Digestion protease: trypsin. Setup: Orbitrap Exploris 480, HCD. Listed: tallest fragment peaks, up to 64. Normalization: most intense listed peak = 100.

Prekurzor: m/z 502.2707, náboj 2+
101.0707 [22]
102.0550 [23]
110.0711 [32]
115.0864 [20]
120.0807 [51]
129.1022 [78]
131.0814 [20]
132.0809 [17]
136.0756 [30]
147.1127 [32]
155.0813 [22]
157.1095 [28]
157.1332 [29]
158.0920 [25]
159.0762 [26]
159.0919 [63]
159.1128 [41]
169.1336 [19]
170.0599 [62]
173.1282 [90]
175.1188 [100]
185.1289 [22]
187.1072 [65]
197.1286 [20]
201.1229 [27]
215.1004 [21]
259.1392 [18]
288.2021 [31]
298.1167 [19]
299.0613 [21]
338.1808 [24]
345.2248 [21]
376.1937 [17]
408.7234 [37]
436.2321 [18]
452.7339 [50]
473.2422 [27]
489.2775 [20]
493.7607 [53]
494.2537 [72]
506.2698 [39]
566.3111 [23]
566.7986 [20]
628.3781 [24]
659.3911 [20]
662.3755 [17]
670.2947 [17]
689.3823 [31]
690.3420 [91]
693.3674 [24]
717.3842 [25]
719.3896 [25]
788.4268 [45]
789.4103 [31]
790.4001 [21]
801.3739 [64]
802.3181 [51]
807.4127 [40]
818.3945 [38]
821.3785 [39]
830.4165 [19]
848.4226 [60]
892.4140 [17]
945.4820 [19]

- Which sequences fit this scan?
  * VPNGFISGGR: high

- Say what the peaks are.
  - 175.12: y1+ +R
- 376.19: y4+ +SGG
- 489.28: y5+ +I
- 693.37: y7+ +GF
- 807.41: y8+ +N
- 452.73: y9++ +P
- 197.13: b2+ +VP
- 157.11: y1-H2O+
- 158.09: y1-NH3+
- 338.18: y7-H2O++
- 169.13: a2+
- 493.76: precursor-NH3++
- 120.08: imm. F

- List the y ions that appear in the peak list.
  y1, y4, y5, y7, y8 and y9.

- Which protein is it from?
  Uncharacterized protein (RL1052, Q1MKF6, Rhizobium johnstonii), residues 99 to 108.